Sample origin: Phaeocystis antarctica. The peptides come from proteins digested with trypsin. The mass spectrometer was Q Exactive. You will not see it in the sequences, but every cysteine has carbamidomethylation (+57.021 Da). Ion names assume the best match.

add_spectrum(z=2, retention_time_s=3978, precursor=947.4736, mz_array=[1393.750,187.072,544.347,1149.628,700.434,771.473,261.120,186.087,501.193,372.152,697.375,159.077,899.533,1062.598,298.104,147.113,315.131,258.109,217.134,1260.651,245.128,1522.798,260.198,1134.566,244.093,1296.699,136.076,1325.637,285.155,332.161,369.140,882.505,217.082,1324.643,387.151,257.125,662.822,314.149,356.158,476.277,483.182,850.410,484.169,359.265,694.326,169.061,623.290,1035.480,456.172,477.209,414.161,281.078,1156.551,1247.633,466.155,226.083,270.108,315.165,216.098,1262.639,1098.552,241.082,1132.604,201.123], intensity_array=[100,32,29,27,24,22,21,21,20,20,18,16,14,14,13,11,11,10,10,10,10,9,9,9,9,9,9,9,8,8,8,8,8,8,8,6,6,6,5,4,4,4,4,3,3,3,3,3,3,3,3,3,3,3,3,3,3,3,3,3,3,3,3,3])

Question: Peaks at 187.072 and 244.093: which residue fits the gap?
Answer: The separation is 57.021, consistent with glycine (G) at residue mass 57.021.

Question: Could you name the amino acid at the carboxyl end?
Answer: K = lysine.

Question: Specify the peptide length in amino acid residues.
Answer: 18 amino acid residues.

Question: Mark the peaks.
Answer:
* 136.08 = immonium Y
* 147.11 = y1+
* 159.08 = a2+
* 169.06 = b2-H2O+
* 186.09 = int. GQ
* 187.07 = b2+
* 216.10 = a3+
* 217.13 = int. PF-CO
* 226.08 = b3-H2O+
* 244.09 = b3+
* 245.13 = int. PF
* 257.13 = int. AGQ
* 258.11 = int. QE
* 260.20 = y2+
* 285.16 = int. VGQ
* 314.15 = int. PFS-H2O
* 315.13 = int. GQE
* 332.16 = int. PFS
* 359.27 = y3+
* 372.15 = b4+
* 483.18 = b5-H2O+
* 484.17 = b5-NH3+
* 501.19 = b5+
* 544.35 = y5+
* 697.38 = y13++
* 700.43 = y7+
* 771.47 = y8+
* 882.51 = y9-NH3+
* 899.53 = y9+
* 1062.60 = y10+
* 1132.60 = y11-NH3+
* 1149.63 = y11+
* 1296.70 = y12+
* 1393.75 = y13+
* 1522.80 = y14+

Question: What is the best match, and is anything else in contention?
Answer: DAGQEPFSYQAGVGQVIK, secure